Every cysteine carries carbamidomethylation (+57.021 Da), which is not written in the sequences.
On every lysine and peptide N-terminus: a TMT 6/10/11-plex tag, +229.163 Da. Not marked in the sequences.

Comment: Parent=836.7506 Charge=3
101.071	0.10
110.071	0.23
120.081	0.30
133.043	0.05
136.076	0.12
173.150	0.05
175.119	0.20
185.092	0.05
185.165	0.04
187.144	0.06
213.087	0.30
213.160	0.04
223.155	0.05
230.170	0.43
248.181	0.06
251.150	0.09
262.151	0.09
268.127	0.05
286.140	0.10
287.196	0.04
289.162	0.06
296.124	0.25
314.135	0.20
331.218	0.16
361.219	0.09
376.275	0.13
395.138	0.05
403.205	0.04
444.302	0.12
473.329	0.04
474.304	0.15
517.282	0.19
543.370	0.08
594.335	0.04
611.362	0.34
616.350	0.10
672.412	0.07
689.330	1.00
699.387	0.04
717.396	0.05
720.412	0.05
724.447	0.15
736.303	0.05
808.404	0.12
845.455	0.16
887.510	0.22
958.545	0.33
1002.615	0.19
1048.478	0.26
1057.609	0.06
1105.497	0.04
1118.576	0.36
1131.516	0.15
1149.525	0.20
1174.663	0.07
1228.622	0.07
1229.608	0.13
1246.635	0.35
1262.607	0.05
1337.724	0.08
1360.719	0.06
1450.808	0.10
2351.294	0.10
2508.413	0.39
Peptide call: TADGDFPDTIQCAYIHLVSR
Confidence: 99%
Mods: only the fixed ones | Explained intensity: 73% | Bond coverage: 15 of 19 | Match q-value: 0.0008 | Organism: Homo sapiens | Observed mass: 2507.230 Da | Stretches of unproven order: A2-D3, G4-D5, F6-D8
Fragment ions:
y1 175.12
y2 262.15
y3 361.22
y4 474.30
y5 611.36
y6 724.45
y7 887.51
y8 958.55
y9 1118.58
y10 1246.64
b1 331.22
b3 517.28
b5 689.33
b8 1048.48
b9 1149.53
b10 1262.61
y5-NH3 594.34
y10-H2O 1228.62
y10-NH3 1229.61
b9-H2O 1131.52
PD-CO internal 185.09
LV-CO internal 185.17
PD internal 213.09
LV internal 213.16
IH-CO internal 223.16
IH internal 251.15
PDT-H2O internal 296.12
PDT internal 314.14
CAY internal 395.14
imm. Q 101.07
imm. H 110.07
imm. F 120.08
imm. C(cam) 133.04
imm. Y 136.08
cleaved tag 230.17

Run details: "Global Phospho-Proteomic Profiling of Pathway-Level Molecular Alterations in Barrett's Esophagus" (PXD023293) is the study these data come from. Sample organism: Homo sapiens. enzyme=trypsin. MS/MS acquired on Q Exactive HF-X. Multiply charged fragments may be listed at their singly charged m/z, since the data were charge-deconvoluted.